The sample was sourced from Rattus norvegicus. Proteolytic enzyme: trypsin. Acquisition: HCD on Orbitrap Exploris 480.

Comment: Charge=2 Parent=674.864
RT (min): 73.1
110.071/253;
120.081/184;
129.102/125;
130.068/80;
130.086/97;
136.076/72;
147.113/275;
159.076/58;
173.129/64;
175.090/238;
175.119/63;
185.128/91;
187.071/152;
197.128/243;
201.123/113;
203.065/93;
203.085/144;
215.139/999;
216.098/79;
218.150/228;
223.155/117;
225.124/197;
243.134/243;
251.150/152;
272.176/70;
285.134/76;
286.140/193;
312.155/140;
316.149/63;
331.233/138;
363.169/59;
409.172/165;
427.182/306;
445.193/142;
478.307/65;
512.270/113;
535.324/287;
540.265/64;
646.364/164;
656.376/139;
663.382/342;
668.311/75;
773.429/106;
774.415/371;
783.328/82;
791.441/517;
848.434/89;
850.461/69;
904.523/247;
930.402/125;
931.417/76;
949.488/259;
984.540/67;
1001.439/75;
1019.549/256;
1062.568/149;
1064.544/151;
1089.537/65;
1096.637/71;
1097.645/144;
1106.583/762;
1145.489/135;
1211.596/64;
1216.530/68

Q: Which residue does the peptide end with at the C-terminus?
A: Lysine, i.e. K.

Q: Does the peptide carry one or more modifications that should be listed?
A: Modifications to report: none.

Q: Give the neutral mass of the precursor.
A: Subtract 1.00728 from the m/z and multiply the result by 2: 1347.713 Da.

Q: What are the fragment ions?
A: 215.139 (a2) | 1106.583 (y10) | 791.441 (y7) | 774.415 (y7-NH3) | 663.382 (y6) | 427.182 (b4-H2O) | 535.324 (y5) | 147.113 (y1) | 1019.549 (y9) | 904.523 (y8) | 243.134 (b2) | 218.150 (y2) | 225.124 (b2-H2O) | 120.081 (Imm-F) | 445.193 (b4) | 312.155 (b3-H2O) | 331.233 (y3) | 129.102 (y1-H2O) | 201.123 (y2-NH3) | 130.086 (y1-NH3) | 203.065 (int SD) | 185.128 (int LA) | 478.307 (y4) | 540.265 (b5-H2O) | 316.149 (int LSD)

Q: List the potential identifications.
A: ELSDIQQGFLAK
How sure: high, 99%
Could also be: -
Looks chimeric with: MAGSAFDFENMK [z=2] - 203.085 (b2) | 668.311 (y5) | 930.402 (y7) | 1001.439 (y8) | 1145.489 (y10) | 1216.530 (y11)